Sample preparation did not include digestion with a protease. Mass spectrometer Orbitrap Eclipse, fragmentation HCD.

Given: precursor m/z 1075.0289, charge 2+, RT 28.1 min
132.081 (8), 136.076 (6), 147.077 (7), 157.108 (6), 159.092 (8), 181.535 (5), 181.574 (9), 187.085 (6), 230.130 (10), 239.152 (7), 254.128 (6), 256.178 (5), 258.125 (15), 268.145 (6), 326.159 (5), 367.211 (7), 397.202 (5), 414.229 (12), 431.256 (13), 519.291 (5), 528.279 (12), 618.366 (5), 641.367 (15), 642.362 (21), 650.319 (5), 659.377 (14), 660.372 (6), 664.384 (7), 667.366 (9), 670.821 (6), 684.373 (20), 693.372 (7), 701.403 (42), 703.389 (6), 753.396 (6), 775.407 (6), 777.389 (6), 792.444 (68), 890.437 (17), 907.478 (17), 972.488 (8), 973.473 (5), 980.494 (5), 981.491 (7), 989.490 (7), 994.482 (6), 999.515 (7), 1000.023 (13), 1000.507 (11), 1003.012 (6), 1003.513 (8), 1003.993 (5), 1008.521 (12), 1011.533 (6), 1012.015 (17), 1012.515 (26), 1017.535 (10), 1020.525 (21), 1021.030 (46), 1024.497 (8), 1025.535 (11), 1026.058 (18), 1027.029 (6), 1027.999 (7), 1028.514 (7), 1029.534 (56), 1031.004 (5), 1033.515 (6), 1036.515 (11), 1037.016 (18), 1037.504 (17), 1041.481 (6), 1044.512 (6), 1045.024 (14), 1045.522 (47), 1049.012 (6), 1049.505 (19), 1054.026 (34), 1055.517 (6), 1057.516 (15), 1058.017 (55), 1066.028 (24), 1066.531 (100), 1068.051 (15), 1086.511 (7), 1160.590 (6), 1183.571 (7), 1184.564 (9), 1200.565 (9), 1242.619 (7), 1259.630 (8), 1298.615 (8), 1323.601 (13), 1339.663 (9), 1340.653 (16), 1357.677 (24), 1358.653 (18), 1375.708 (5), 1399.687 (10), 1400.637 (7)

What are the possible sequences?
- AWRNRC[Carbamidomethyl]QNRDVRQYVQ, 0.99

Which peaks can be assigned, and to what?
1066.531: prec-NH3 2+
792.444: y6
1066.028: prec-H2O 2+
684.373: b5
890.437: y7-NH3
907.478: y7
258.125: b2
528.279: b4
414.229: b3
230.130: a2
159.092: Imm-W
1086.511: b8
693.372: y5
147.077: y1
1242.619: b9
775.407: y6-NH3
1160.590: y9-NH3
670.821: b10-NH3 2+
136.076: Imm-Y
397.202: b3-NH3
1031.004: y15-NH3 2+